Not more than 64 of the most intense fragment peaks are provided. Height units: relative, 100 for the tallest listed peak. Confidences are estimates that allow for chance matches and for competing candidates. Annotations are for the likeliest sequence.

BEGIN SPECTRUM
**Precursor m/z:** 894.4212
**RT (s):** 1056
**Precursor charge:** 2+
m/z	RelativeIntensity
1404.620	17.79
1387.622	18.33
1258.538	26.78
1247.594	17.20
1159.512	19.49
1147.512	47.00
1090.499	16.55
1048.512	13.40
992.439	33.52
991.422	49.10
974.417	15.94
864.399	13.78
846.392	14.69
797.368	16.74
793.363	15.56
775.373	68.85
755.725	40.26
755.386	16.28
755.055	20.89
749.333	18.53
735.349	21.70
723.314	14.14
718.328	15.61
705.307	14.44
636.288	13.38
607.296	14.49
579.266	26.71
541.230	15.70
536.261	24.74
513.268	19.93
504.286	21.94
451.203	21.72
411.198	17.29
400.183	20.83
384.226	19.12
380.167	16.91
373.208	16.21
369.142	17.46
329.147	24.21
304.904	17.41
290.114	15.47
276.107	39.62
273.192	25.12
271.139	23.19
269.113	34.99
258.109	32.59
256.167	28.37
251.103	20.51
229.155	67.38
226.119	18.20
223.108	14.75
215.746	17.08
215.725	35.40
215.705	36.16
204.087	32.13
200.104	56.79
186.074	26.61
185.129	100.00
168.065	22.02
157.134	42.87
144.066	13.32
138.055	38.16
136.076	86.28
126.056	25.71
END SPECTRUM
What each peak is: 269.113 y2 +YS | 541.230 y5 +QGS | 991.422 y10 | 1090.499 y11 +V | 1147.512 y12 +G | 1404.620 y14 +EQ | 185.129 b2 +IA | 256.167 b3 +A | 384.226 b4 +Q | 513.268 b5 +E | 1048.512 b11 | 1247.594 b13 +QA | 251.103 y2-H2O | 1258.538 y13-NH3 | 793.363 y16-H2O^2 | 157.134 a2 | 271.139 internal AAQ | 329.147 internal AQE | 380.167 internal GGHQ | 400.183 internal AAQE | 136.076 immonium Y
Suggested sequence: IAAQEQGVGGHQAQGSYS - 0.99
Modifications: none
Formula: C74H114N24O28
Calculated monoisotopic mass: 1786.8234 Da
From protein: Pupal cuticle protein Edg-78E (HERILL_LOCUS13171, A0A7R8V1E0)
Location: 54-71
Organism: Hermetia illucens
Residues whose order the peaks leave open: I1-A2, G9-H11, Q12-A13, Q14-S16, Y17-S18

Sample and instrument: Sample source (organism): Hermetia illucens. Whole larvae collected 24 h after injection were ground in liquid nitrogen and lysed in 8 M urea with protease inhibitor, sonicated and centrifuged; peptides were collected by ultrafiltration and analysed by EASY-nLC 1200 nanoLC-MS/MS on a Q Exactive HF-X. Sample details: material: whole larvae; time: fifth-instar larvae, 24 h after challenge; treatment: untreated control; extract: 8 M urea lysate, ultrafiltration filtrate (peptides). Enzyme: none (no digestion step). MS/MS on Q Exactive HF-X, fragmentation by HCD.